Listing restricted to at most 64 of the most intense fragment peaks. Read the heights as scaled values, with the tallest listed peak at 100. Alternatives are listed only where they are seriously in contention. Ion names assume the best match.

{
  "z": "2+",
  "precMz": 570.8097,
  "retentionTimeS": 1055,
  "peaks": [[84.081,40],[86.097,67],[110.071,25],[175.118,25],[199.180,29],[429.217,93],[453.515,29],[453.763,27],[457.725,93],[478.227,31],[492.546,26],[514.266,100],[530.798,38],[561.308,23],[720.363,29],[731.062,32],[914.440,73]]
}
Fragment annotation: 514.266 is y8++, 429.217 is y6++, 457.725 is y7++, 914.440 is y7, 86.097 is L/I immonium, 478.227 is y4, 720.363 is y5, 199.180 is a2, 175.118 is y1, 110.071 is H immonium
Sequence: ILGHK[GG]STDR
How sure: 0.99
Alternatives: none in contention
Molecular formula: C47H81N17O16 | Precursor error: +0.1 ppm | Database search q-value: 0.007 | Protein: Dihydrolipoyl dehydrogenase, mitochondrial (Dld, O08749) | Species: Mus musculus | Neutral mass: 1139.605 Da

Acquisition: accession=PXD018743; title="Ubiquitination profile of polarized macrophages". Sample species: Mus musculus. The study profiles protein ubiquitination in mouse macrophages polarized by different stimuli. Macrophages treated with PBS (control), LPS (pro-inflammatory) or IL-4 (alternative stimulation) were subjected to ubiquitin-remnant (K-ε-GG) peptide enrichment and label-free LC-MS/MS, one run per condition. Experimental condition: material: macrophages; treatment: interleukin-4; extract: K-ε-GG ubiquitin remnant peptide enrichment. The peptides come from proteins digested with trypsin. Precursors were fragmented using HCD; instrument: Q Exactive.